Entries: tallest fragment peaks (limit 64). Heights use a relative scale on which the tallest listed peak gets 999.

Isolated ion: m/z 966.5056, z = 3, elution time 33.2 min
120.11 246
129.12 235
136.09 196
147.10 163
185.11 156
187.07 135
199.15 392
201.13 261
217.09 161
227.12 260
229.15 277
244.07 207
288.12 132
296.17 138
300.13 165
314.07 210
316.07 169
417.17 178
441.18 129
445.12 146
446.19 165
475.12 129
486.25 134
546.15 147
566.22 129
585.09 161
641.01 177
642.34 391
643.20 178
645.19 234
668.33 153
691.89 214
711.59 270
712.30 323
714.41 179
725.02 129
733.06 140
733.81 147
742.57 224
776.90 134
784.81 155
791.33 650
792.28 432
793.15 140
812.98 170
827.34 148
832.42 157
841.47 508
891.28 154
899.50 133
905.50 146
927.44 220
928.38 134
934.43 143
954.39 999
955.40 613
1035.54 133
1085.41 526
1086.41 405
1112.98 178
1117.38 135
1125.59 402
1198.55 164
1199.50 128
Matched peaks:
147.10,y1+ +K
446.19,y4+ +EAV
791.33,y7+ +PTF
954.39,y8+ +Y
1085.41,y9+ +M
1198.55,y10+ +L
227.12,b2+ +IL
314.07,b3+ +S
642.34,b12++
691.89,b13++ +V
742.57,b14++ +T
300.13,y3-NH3+
296.17,b3-H2O+
776.90,b15-H2O++
841.47,b16-H2O++
199.15,a2+
120.11,imm(F)
136.09,imm(Y)
792.28,y7+ 13C
955.40,y8+ 13C
1086.41,y9+ 13C
1199.50,y10+ 13C
Likeliest peptide: ILSIMNKPAVTDVTSELMYPTFEAVK
Reliability: 0.90
Close rivals: none in contention
PTMs: none; Chemical formula: C131H213N29O40S2; Calculated mass: 2896.4966 Da; Precursor mass error: -0.6 ppm; Intensity explained: 50%; Bond coverage: 11 of 25; Taxon: Drosophila melanogaster

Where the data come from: Species listed for the study: Drosophila melanogaster and Homo sapiens. Experimental condition: strain: S2. Proteins were digested with trypsin. Recorded on Orbitrap Fusion. The fragment scans are low resolution (about ±0.5 m/z).